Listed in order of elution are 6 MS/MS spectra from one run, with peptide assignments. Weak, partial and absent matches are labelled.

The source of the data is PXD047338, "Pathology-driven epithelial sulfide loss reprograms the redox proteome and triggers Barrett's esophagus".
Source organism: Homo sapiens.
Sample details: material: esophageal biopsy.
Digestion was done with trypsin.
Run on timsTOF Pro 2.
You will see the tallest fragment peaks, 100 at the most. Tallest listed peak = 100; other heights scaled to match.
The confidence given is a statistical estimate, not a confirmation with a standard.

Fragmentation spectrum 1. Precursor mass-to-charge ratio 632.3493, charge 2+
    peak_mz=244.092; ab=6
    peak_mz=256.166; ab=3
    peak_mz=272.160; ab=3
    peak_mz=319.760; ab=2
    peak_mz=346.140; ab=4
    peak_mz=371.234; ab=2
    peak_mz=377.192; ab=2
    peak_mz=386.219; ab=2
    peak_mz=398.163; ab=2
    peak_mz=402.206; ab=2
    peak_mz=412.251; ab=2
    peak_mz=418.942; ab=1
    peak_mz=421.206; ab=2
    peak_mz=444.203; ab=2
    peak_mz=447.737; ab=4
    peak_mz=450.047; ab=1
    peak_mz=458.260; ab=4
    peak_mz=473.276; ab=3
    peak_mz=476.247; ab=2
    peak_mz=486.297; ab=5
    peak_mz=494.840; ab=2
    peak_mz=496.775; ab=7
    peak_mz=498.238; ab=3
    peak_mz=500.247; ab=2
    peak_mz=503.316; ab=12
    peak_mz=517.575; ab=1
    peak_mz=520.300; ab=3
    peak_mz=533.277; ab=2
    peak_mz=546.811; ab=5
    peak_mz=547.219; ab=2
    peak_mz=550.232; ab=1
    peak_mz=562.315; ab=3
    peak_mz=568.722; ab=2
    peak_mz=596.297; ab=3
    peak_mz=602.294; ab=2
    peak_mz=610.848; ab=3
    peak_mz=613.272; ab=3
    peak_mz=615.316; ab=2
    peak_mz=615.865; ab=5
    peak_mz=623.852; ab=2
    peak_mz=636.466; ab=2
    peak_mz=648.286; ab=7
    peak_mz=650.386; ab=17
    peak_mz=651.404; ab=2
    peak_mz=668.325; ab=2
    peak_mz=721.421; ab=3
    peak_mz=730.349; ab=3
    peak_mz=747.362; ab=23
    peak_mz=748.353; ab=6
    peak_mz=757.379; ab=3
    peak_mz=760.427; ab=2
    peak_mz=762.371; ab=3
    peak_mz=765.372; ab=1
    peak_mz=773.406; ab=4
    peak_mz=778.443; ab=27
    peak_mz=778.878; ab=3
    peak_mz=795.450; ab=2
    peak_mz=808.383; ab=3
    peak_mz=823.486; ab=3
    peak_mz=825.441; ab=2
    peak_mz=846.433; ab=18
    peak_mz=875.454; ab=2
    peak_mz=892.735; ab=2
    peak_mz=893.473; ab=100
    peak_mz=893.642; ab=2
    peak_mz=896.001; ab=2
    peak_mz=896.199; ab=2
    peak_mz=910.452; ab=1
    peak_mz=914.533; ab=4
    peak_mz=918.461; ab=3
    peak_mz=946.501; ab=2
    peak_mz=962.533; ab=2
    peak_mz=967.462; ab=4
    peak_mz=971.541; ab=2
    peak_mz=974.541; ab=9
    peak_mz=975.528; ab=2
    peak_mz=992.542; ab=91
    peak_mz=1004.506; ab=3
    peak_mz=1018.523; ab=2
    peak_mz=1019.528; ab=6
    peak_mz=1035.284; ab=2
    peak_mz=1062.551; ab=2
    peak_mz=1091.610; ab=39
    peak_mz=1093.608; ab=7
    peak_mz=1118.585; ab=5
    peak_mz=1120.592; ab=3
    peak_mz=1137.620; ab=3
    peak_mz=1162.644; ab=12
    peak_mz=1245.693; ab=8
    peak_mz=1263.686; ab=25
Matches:
#1 TAVVDGAFKEVK: very strong, 99%
Mods: none | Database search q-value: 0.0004 | Order taken from the database: K9-E10, V11-K12
Matched peaks: 893.47 (y8), 992.54 (y9), 1091.61 (y10), 778.44 (y7), 1263.69 (prec), 650.39 (y5), 1162.64 (y11), 503.32 (y4), 974.54 (y9-H2O), 496.78 (y9 2+), 244.09 (int. DGA), 486.30 (y4-NH3), 596.30 (b7-H2O), 272.16 (b3), 721.42 (y6), 371.23 (b4), 875.45 (y8-H2O), 476.25 (int. AFKE), 760.43 (y7-H2O), 1018.52 (b10)

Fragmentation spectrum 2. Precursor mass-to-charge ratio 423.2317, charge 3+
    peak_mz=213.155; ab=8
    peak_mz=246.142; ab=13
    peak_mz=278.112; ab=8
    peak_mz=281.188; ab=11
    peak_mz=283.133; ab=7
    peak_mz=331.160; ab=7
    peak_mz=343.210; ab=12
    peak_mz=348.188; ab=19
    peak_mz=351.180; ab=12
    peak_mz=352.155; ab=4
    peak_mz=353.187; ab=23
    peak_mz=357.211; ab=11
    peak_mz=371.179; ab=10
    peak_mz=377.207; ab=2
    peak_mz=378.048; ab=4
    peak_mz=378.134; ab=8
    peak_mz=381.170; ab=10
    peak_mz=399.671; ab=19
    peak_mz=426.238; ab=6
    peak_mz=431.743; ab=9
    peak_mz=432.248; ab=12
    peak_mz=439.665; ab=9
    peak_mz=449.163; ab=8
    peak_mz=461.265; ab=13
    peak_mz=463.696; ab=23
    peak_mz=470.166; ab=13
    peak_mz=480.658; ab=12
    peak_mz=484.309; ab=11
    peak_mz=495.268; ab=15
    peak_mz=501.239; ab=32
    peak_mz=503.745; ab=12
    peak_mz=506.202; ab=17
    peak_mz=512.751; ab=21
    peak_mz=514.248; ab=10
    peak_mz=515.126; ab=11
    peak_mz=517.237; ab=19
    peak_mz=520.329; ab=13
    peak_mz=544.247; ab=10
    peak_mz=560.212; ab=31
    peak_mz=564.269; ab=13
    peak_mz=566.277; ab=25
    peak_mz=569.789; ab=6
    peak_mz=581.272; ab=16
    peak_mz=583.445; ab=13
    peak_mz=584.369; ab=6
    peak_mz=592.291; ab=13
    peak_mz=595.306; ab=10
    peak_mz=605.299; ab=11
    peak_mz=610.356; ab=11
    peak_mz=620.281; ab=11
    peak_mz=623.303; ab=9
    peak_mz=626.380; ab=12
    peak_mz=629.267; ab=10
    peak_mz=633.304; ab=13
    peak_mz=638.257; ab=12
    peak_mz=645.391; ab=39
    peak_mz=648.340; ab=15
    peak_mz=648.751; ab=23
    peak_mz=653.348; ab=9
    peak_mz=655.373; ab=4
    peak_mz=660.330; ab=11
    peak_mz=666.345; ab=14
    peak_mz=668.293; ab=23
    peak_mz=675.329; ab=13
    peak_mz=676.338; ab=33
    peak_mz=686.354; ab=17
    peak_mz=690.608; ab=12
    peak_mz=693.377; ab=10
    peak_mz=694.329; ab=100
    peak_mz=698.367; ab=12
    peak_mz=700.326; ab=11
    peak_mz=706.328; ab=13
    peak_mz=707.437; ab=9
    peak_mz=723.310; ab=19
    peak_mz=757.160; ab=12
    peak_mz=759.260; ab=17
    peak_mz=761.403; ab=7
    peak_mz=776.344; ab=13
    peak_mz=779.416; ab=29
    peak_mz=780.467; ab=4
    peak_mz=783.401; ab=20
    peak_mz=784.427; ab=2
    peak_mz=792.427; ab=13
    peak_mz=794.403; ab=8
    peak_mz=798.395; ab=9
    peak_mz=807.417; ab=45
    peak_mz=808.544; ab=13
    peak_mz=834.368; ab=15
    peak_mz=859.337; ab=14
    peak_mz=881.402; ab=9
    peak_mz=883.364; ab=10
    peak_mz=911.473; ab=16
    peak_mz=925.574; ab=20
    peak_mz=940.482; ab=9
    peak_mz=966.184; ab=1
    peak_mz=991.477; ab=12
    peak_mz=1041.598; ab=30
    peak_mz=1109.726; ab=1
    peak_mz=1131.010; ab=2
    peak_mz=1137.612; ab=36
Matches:
#1 LKDLEALLNSK with an aluminium ion in place of three protons (+23.958 Da); the site is not settled: strong, 90%
Matched peaks: 694.33 (b6), 807.42 (b7), 645.39 (y6), 676.34 (b6-H2O), 348.19 (y3), 911.47 (y8), 461.27 (y4), 357.21 (b3), 605.30 (b5-H2O), 623.30 (b5), 798.40 (y7), 331.16 (y3-NH3)

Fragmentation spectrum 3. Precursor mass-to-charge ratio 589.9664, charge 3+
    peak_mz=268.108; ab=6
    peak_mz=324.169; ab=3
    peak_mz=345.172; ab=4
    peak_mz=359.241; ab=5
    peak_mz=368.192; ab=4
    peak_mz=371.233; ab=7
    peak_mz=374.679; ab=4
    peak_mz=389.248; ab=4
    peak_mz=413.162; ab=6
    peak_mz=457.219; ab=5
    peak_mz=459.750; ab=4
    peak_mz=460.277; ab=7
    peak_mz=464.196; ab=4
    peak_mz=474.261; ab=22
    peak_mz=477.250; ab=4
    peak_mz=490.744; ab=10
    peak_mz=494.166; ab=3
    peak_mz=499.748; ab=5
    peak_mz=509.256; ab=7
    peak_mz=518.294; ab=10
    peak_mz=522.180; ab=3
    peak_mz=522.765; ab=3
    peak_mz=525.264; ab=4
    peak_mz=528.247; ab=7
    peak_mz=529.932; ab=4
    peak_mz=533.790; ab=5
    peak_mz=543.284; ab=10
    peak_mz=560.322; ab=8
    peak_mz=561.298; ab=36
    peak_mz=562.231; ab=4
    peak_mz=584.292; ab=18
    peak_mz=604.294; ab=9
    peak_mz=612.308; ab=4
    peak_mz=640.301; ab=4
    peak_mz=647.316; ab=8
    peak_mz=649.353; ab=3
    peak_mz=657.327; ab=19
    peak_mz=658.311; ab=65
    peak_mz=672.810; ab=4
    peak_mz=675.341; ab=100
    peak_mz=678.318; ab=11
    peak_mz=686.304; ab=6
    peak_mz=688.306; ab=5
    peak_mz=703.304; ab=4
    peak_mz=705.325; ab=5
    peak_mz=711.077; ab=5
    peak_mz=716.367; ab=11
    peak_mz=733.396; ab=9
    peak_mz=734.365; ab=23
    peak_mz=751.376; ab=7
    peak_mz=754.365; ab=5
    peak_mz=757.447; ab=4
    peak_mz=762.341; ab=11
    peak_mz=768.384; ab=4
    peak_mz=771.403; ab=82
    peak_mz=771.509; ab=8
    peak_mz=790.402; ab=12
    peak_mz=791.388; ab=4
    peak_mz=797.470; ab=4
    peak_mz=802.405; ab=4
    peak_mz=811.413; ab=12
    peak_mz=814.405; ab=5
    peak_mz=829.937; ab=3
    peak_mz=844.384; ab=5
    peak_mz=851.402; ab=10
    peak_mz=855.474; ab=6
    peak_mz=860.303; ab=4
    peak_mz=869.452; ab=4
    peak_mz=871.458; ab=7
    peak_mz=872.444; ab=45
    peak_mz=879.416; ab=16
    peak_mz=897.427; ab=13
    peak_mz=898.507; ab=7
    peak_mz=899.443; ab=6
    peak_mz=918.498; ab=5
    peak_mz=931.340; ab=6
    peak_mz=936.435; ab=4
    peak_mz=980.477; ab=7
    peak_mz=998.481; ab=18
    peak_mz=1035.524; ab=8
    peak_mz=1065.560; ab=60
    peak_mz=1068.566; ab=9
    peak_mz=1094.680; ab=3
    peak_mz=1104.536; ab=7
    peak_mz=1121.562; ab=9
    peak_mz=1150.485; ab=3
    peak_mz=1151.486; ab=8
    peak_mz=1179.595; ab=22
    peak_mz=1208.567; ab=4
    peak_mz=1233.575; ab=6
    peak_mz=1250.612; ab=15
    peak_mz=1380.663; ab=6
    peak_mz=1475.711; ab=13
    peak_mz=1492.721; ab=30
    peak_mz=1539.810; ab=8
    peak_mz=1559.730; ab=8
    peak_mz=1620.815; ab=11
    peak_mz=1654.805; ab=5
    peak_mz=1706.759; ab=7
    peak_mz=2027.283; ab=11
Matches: unassigned

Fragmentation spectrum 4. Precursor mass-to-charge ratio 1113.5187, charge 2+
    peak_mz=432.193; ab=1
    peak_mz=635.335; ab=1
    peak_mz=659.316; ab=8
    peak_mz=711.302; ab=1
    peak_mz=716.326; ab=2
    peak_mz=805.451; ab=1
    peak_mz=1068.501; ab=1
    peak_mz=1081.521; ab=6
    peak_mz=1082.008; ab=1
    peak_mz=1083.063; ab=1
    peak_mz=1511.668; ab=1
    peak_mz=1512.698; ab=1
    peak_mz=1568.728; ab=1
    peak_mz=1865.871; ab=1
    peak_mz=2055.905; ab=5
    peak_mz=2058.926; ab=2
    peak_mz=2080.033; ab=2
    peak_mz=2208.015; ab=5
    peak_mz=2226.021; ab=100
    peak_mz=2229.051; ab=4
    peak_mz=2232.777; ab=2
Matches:
#1 GIGM[Oxidation]GNIGPAGM[Dioxidation]GMEGIGFGINK: very weak, 20%
#2 GIGM[Oxidation]GNIGPAGMGM[Dioxidation]EGIGFGINK: very weak, 15%
#3 something else: moderate, 65%
Localization is not certain.
Matched peaks, assuming the first: 2226.02 (prec), 659.32 (b7), 1081.52 (prec-CH4SO 2+), 2055.91 (y21), 716.33 (b8), 635.34 (y6), 805.45 (y8), 432.19 (b5)

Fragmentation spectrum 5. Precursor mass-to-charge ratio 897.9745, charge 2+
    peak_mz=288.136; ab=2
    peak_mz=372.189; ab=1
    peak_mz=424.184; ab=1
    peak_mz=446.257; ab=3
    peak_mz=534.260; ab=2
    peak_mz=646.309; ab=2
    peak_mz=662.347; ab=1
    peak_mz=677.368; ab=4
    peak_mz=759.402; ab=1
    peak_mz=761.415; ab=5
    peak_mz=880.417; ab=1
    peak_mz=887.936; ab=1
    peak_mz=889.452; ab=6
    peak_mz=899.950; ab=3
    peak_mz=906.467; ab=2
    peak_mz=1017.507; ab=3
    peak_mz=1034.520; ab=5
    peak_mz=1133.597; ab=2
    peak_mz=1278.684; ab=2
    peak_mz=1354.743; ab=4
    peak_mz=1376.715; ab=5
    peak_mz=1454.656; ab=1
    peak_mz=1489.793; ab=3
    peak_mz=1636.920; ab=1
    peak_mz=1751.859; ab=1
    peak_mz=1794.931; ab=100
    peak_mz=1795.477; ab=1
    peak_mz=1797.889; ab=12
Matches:
#1 ASFIDKVQFLEQQNK: very strong, 99%
Mods: none | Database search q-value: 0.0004 | Order taken from the database: A1-F3, Q12-K15
Matched peaks: 1794.93 (prec), 889.45 (prec-NH3 2+), 761.42 (b7), 1034.52 (y8), 1376.72 (y11), 1489.79 (y12), 1017.51 (y8-NH3), 646.31 (y5), 1133.60 (y9), 906.47 (y7), 534.26 (b5), 1278.68 (b11), 288.14 (b3-H2O), 662.35 (b6), 759.40 (y6), 372.19 (y3-NH3)

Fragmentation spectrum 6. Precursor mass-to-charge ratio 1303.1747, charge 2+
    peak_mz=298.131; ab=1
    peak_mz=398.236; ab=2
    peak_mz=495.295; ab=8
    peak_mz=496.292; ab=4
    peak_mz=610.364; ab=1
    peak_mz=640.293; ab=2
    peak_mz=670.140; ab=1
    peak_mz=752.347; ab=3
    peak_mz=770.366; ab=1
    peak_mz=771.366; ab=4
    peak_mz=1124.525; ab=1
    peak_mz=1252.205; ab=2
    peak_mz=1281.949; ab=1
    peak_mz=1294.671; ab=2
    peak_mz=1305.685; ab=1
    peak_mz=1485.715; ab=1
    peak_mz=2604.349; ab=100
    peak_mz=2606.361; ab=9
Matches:
#1 QEGLDGGLPEEVLFGNLDLLPPPGK picked at isotope +1: very weak, 35%
#2 QEGLDGGLPEEVLFGN[Deamidated]LDLLPPPGK: very weak, 20%
#3 something else: weak, 45%
Matched peaks, assuming the first: 2604.35 (prec), 495.30 (y5), 771.37 (b8 iso1), 752.35 (b8-H2O), 398.24 (y4), 770.37 (b8)